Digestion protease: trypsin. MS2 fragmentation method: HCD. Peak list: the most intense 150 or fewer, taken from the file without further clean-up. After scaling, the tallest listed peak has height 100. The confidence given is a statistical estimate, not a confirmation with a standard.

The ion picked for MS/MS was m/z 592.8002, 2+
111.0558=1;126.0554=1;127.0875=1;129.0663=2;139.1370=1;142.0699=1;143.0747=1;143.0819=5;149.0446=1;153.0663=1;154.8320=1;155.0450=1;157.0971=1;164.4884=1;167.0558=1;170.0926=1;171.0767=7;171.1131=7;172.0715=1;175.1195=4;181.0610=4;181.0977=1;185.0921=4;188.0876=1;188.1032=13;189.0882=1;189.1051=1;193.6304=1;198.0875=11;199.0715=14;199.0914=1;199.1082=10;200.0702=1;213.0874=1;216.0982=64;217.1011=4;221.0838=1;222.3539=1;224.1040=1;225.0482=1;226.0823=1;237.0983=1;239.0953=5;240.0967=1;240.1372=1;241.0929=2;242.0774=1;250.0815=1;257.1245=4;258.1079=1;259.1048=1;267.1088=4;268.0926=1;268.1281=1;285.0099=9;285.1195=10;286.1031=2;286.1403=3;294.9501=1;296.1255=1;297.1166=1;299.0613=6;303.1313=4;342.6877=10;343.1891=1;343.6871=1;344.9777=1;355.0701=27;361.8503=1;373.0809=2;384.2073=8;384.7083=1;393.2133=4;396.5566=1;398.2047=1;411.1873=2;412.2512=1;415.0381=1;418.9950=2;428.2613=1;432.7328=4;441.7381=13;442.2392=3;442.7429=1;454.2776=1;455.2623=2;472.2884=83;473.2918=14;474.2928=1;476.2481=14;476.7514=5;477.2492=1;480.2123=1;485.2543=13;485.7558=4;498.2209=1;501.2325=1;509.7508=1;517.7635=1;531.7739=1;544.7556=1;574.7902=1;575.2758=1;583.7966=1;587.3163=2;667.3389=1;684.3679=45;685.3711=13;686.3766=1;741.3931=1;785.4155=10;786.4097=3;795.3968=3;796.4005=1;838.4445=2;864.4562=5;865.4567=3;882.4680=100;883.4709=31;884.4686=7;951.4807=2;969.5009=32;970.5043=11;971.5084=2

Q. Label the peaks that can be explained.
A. 175.1195 y1, 472.2884 y4, 587.3163 y5, 684.3679 y6, 342.6877 y6²⁺, 785.4155 y7, 393.2133 y7²⁺, 882.4680 y8, 441.7381 y8²⁺, 969.5009 y9, 485.2543 y9²⁺, 216.0982 b2, 303.1313 b3, 501.2325 b5, 454.2776 y4-H2O, 455.2623 y4-NH3, 667.3389 y6-NH3, 384.2073 y7-H2O²⁺, 864.4562 y8-H2O, 432.7328 y8-H2O²⁺, 476.2481 y9-H2O²⁺, 198.0875 b2-H2O, 199.0715 b2-NH3, 285.1195 b3-H2O, 286.1031 b3-NH3, 188.1032 a2, 583.7966 p-H2O²⁺, 157.0971 int SP-CO, 171.0767 int TS-H2O, 171.1131 int PT-CO, 181.0977 int PT-H2O, 185.0921 int SP, 189.0882 int TS, 199.1082 int PT, 213.0874 int PD, 268.1281 int TSP-H2O, 286.1403 int TSP, 411.1873 int PTPD, 189.1051 a2 isotope, 199.0914 b2-H2O isotope, 217.1011 b2 isotope, 343.1891 y6²⁺ isotope, 384.7083 y7-H2O²⁺ isotope, 442.2392 y8²⁺ isotope, 442.7429 y8²⁺ 2nd isotope, 473.2918 y4 isotope, 474.2928 y4 2nd isotope, 476.7514 y9-H2O²⁺ isotope, 477.2492 y9-H2O²⁺ 2nd isotope, 485.7558 y9²⁺ isotope, 685.3711 y6 isotope, 686.3766 y6 2nd isotope, 865.4567 y8-H2O isotope, 883.4709 y8 isotope, 884.4686 y8 2nd isotope, 970.5043 y9 isotope, 971.5084 y9 2nd isotope

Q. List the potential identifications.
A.
1. NTSPTPDPTVR - high, 99%

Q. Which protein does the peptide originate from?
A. Protein ARMCX6 (ARMCX6, Q7L4S7), residues 165 to 175.

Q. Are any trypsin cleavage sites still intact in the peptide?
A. The peptide contains none.